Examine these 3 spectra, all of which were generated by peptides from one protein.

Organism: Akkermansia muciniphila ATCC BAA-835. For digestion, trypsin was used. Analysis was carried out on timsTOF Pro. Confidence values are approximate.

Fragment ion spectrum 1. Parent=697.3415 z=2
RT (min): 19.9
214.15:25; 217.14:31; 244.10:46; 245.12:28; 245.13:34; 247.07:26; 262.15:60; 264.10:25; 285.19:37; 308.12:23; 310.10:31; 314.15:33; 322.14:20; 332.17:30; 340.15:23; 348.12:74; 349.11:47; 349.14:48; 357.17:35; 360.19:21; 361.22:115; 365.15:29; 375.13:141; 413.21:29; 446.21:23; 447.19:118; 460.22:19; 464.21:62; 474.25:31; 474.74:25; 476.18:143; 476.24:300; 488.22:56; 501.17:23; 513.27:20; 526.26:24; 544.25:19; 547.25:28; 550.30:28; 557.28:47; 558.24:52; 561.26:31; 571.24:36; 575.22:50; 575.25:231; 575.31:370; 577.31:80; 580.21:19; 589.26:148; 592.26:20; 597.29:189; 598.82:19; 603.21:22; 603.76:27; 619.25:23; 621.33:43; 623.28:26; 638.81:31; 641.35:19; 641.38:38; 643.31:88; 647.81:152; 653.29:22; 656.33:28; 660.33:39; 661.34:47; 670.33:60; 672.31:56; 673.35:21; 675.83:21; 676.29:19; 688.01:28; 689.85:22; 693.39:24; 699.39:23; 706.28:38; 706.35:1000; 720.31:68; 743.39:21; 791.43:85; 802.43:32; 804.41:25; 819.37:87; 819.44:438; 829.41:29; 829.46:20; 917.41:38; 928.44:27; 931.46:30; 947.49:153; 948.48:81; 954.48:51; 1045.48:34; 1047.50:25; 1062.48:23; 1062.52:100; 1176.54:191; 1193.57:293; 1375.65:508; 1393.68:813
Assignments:
| m/z | ion |
|---|---|
| 262.15 | y2 +SR |
| 361.22 | y3 +V |
| 476.24 | y4 +D |
| 575.31 | y5 +V |
| 706.35 | y6 +M |
| 819.44 | y7 +I |
| 947.49 | y8 +Q |
| 474.25 | y8(2+) |
| 1062.52 | y9 +D |
| 1193.57 | y10 +M |
| 597.29 | y10(2+) |
| 647.81 | y11(2+) +T |
| 332.17 | b3 +VTM |
| 447.19 | b4 +D |
| 575.25 | b5 +Q |
| 819.37 | b7 +IM |
| 245.12 | y2-NH3 |
| 1176.54 | y10-NH3 |
| 638.81 | y11-H2O(2+) |
| 314.15 | b3-H2O |
| 670.33 | b6-H2O |
| 1393.68 | parent |
| 247.07 | int(MD) |
| 348.12 | int(TMD) |
| 476.18 | int(TMDQ) |
| 488.22 | int(MDQI) |
Proposed sequence: VTMDQIMVDVSR
Confidence in the match: 99%

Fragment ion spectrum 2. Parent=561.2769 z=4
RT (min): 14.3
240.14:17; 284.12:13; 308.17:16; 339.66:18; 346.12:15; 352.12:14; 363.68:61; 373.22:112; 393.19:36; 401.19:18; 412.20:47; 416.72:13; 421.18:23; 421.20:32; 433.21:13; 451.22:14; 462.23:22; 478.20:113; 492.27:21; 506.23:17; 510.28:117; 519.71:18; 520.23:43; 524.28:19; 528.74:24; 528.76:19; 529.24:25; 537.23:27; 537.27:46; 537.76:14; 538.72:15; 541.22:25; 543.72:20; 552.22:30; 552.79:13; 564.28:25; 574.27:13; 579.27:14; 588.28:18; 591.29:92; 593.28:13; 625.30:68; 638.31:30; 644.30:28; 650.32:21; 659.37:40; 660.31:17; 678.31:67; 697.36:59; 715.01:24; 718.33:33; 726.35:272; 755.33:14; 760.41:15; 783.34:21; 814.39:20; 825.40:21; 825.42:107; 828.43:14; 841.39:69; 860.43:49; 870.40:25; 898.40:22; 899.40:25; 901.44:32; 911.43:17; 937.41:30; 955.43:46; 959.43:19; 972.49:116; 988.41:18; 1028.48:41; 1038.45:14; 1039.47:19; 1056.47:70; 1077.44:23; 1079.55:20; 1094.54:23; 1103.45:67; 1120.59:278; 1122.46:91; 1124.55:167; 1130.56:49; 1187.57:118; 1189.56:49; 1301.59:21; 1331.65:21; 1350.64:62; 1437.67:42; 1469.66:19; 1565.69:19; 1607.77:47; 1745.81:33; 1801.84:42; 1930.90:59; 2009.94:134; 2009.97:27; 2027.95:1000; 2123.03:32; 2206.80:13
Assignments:
| m/z | ion |
|---|---|
| 373.22 | y3 +PTR |
| 510.28 | y4 +H |
| 625.30 | y5 +D |
| 726.35 | y6 +T |
| 363.68 | y6(2+) |
| 825.42 | y7 +V |
| 972.49 | y8 +F |
| 537.27 | y9(2+) +T |
| 1130.56 | y10 +G |
| 1187.57 | y11 +G |
| 1350.64 | y12 +Y |
| 1437.67 | y13 +S |
| 1607.77 | y15 +GI |
| 1801.84 | y17 +GH |
| 901.44 | y17(2+) |
| 1930.90 | y18 +E |
| 644.30 | y18(3+) |
| 2027.95 | y19 +P |
| 492.27 | y4-H2O |
| 528.76 | y9-NH3(2+) |
| 2009.94 | y19-H2O |
| 2123.03 | y20-H2O |
| 284.12 | int(PEG) |
| 308.17 | int(HGI) |
| 421.18 | int(PEGH) |
| 478.20 | int(PEGHG) |
| 591.29 | int(PEGHGI) |
Proposed sequence: TLPEGHGISYGGTFVTDHPTR
Confidence in the match: 99%

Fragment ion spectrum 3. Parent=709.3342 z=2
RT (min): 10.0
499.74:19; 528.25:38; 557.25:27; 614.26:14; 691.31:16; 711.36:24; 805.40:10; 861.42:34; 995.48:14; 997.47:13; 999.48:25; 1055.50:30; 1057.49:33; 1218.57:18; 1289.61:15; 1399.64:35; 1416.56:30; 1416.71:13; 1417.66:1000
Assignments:
| m/z | ion |
|---|---|
| 691.31 | y5 |
| 861.42 | y7 +GL |
| 499.74 | y8(2+) +H |
| 1055.50 | y9 +G |
| 528.25 | y9(2+) |
| 1218.57 | y10 +Y |
| 1289.61 | y11 +A |
| 557.25 | b6 |
| 614.26 | b7 +G |
| 1417.66 | parent |
Proposed sequence: AGAYGHGLEQVC(cam)R
Confidence in the match: 99%

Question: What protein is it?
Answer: Alanine racemase (Amuc_2011, B2UP50).

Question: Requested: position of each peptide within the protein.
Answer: AGAYGHGLEQVCR (40-52), TLPEGHGISYGGTFVTDHPTR (254-274), VTMDQIMVDVSR (310-321).

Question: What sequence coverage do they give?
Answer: 12% (46 of 368 residues).